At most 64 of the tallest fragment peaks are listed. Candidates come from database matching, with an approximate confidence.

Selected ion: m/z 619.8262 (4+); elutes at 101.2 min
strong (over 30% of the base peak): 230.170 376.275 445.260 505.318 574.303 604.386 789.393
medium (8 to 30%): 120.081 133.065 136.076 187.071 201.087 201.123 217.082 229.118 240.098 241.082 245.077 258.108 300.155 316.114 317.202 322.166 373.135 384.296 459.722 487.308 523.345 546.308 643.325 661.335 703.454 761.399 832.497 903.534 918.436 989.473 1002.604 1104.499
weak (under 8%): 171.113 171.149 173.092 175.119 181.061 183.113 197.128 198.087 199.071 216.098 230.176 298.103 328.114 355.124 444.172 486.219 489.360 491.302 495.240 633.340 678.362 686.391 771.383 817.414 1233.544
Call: [TMT6plex]-SQESQEADEQLVAEVVEK[TMT6plex] - very strong
Molecular formula: C99[13C]8H176N24[15N]2O40
Calculated monoisotopic mass: 2475.2746 Da
Matched intensity: 83%
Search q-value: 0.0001
Species: Homo sapiens
Precursor neutral mass: 2475.276 Da
Residues the ladder does not order: Q10-L11
Matched peaks: y1 at 376.275 | y2 at 505.318 | y3 at 604.386 | y4 at 703.454 | y5 at 832.497 | y6 at 903.534 | y7 at 1002.604 | b1 at 317.202 | b2 at 445.260 | b3 at 574.303 | b4 at 661.335 | b5 at 789.393 | b6 at 918.436 | b7 at 989.473 | b8 at 1104.499 | b9 at 1233.544 | y2-H2O at 487.308 | b4-H2O at 643.325 | b5-H2O at 771.383 | a3 at 546.308 | a4 at 633.340 | a5 at 761.399 | VA internal at 171.113 | EA-CO internal at 173.092 | AD internal at 187.071 | SQ-H2O internal at 198.087 | ES-H2O internal at 199.071 | EA internal at 201.087 | EV-CO internal at 201.123 | SQ internal at 216.098 | ES internal at 217.082 | EV internal at 229.118 | QE-H2O internal at 240.098 | DE internal at 245.077 | QE internal at 258.108 | EAD-H2O internal at 298.103 | VAE internal at 300.155 | EAD internal at 316.114 | DEQ-H2O internal at 355.124 | DEQ internal at 373.135 | QEAD internal at 444.172 | DEQL internal at 486.219 | tag ion at 230.170

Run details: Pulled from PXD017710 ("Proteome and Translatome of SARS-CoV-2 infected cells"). The sample was sourced from Homo sapiens. Experimental condition: run type: fraction series; material: cells; fraction: 1. Digestion of the proteins employed trypsin. Fragmentation by HCD; spectra measured on Q Exactive HF.